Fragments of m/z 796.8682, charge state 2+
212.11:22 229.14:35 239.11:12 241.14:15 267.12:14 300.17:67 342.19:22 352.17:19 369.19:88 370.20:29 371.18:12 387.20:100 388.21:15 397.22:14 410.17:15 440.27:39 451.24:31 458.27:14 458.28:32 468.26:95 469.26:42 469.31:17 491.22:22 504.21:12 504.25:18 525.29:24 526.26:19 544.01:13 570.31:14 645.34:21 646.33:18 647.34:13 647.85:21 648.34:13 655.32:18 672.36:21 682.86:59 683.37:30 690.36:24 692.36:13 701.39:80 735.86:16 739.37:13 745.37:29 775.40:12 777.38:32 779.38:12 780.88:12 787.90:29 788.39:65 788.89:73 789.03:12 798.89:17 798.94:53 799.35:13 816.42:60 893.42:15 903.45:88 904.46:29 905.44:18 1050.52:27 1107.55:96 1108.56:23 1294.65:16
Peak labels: 458.28: y4; 701.39: y7; 816.42: y8; 903.45: y9; 1050.52: y10; 1107.55: y11; 682.86: y14^2+; 229.14: b2; 300.17: b3; 387.20: b4; 690.36: b7; 777.38: b8; 440.27: y4-18; 799.35: y8-17; 212.11: b2-17; 369.19: b4-18; 468.26: b5-18; 525.29: b6-18; 672.36: b7-18; 787.90: precursor-18^2+; 388.21: b4 isotope; 904.46: y9 isotope; 1108.56: y11 isotope
Sequence: NNASVGFSN(deam)GSVSSHK
Confidence in the match: 98%
PTMs: deamidation on N9 | Theoretical neutral mass: 1591.7227 Da | Mass error: -0.5 ppm | Matched intensity: 56% | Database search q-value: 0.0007 | Protein match: Serine/threonine-protein kinase PTK2/STK2 (PTK2, P47116) | Location: 88-103 | Species: Saccharomyces cerevisiae | Neutral mass: 1591.722 Da | Order taken from the database: G10-V12, S13-K16

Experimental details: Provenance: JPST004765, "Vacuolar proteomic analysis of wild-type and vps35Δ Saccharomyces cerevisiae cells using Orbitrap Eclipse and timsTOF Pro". The analysed material came from Saccharomyces cerevisiae. The sample: strain: BY4741; material: isolated vacuoles; genotype: vps35 deletion; time: stationary phase. Enzyme: trypsin. Fragments were measured at unit resolution, so match them within 0.5 m/z.